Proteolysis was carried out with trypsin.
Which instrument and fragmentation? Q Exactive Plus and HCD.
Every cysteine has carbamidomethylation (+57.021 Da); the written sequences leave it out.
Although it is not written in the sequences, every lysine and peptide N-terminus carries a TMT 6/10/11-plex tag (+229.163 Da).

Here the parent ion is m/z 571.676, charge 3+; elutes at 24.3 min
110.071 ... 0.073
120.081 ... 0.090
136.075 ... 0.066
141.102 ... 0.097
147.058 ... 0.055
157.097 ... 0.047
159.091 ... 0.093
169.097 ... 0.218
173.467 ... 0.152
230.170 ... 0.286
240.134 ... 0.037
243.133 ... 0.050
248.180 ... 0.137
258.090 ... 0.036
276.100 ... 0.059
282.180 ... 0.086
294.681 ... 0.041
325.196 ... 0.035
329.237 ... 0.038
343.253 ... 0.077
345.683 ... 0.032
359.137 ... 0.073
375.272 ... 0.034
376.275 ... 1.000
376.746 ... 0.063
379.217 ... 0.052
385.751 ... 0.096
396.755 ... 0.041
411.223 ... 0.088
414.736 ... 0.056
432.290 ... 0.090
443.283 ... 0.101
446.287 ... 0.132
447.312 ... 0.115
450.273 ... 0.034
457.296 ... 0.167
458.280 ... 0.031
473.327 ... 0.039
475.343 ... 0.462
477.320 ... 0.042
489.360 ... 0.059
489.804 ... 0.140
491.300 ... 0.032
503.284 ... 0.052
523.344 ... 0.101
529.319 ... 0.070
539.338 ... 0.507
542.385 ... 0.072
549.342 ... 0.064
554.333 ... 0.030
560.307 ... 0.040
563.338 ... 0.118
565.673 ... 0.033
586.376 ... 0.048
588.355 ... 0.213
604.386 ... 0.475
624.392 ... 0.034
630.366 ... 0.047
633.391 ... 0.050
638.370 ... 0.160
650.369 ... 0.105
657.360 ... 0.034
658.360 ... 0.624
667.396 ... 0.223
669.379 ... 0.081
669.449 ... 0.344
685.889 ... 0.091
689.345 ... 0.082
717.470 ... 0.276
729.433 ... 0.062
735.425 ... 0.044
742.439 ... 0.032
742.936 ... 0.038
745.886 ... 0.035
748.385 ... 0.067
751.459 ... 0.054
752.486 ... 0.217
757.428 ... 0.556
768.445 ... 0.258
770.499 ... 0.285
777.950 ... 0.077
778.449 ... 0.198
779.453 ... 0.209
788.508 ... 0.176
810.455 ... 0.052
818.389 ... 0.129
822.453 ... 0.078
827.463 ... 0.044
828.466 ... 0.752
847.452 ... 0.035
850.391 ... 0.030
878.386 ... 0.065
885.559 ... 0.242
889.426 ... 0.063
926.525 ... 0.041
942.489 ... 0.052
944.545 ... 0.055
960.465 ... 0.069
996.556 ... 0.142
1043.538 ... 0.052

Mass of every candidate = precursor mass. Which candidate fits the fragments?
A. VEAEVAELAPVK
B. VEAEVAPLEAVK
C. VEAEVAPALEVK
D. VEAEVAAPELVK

C - VEAEVAPALEVK. b and y ions that find a matching peak: 10 for A, 11 for B, 14 for C and 12 for D.

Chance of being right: 0.99
Fragment ions: 141.10 = internal-AP-CO; 169.10 = internal-AP; 230.17 = tag ion; 240.13 = internal-APA; 243.13 = internal-LE; 282.18 = internal-PAL; 329.24 = b1; 376.28 = y1; 385.75 = y5-H2O 2+; 411.22 = internal-PALE; 443.28 = y6 2+; 458.28 = b2; 475.34 = y2; 529.32 = b3; 565.67 = parent-H2O 3+; 586.38 = y3-H2O; 604.39 = y3; 630.37 = a4; 658.36 = b4; 717.47 = y4; 729.43 = a5; 757.43 = b5; 770.50 = y5-H2O; 788.51 = y5; 810.46 = b6-H2O; 828.47 = b6; 885.56 = y6; 996.56 = b8